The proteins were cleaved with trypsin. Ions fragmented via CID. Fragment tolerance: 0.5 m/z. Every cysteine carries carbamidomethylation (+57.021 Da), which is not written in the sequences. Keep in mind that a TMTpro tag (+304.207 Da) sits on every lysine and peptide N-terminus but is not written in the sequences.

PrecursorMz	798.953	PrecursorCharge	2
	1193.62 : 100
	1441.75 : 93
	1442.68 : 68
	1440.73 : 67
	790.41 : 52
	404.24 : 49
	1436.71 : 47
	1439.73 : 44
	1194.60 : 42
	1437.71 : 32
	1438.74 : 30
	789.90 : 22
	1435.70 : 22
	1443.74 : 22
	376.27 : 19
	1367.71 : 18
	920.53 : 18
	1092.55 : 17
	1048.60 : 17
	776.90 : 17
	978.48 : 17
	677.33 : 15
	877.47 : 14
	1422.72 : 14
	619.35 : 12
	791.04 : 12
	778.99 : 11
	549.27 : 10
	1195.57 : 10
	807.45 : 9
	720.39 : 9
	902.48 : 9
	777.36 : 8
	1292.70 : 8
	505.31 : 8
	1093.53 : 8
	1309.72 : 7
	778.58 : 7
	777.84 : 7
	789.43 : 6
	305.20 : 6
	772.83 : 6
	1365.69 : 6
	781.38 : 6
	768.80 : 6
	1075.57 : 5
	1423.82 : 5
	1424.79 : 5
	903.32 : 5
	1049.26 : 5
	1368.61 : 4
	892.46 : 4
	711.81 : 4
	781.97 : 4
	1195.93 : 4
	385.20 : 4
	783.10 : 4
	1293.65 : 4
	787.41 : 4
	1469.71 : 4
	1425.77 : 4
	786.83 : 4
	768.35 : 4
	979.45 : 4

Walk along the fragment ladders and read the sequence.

Precursor (2+) at m/z 798.953: neutral mass 1595.891 Da.

From a start of water plus a proton (19.018), the y ions read from the C-terminal end:
y? 549.27: +530.25 = an unresolved gap
y? 677.33: +128.06 = Q
y? 790.41: +113.08 = L/I
y? 877.47: +87.06 = S
y? 978.48: +101.01 = T
y? 1092.55: +114.07 = N
y? 1193.62: +101.07 = T
Going from the last y ion to the whole peptide (MH+): 403.28 = V with the terminal +304.21

b-ion ladder, read starting at the N-terminus, from a single proton (1.007):
b1 404.24: +403.23 = V with the terminal +304.21
b2 505.31: +101.07 = T
b3 619.35: +114.04 = N
b4 720.39: +101.04 = T
b5 807.45: +87.06 = S
b6 920.53: +113.08 = L/I
b7 1048.60: +128.07 = Q
b9 1309.72: +261.12 = a mass that would fit C(+57.02) + T, or F + N, or M(+15.99) + N
b10 1422.72: +113.00 = L/I
Last b ion to MH+ minus water: 156.17 = R

Result: VTNTSLQ(261.12 Da)LR, incomplete where a mass is shown. Any L could be I.

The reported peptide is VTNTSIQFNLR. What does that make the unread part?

261.12 = FN (calculated 261.111)
Whole peptide: calculated 1595.896 Da, measured 1595.891.

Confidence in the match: 99%
Annotation: 376.27 (a1); 385.20 (y3-NH3); 404.24 (b1); 505.31 (b2); 549.27 (y4); 619.35 (b3); 677.33 (y5); 720.39 (b4); 789.43 (b5-H2O); 789.90 (prec-H2O^2); 790.41 (y6); 807.45 (b5); 877.47 (y7); 892.46 (a6); 902.48 (b6-H2O); 903.32 (b6-H2O+i); 920.53 (b6); 978.48 (y8); 979.45 (y8+i); 1048.60 (b7); 1075.57 (y9-NH3); 1092.55 (y9); 1093.53 (y9+i); 1193.62 (y10); 1194.60 (y10+i); 1292.70 (b9-NH3); 1293.65 (b9-NH3+i); 1309.72 (b9); 1422.72 (b10); 1423.82 (b10+i)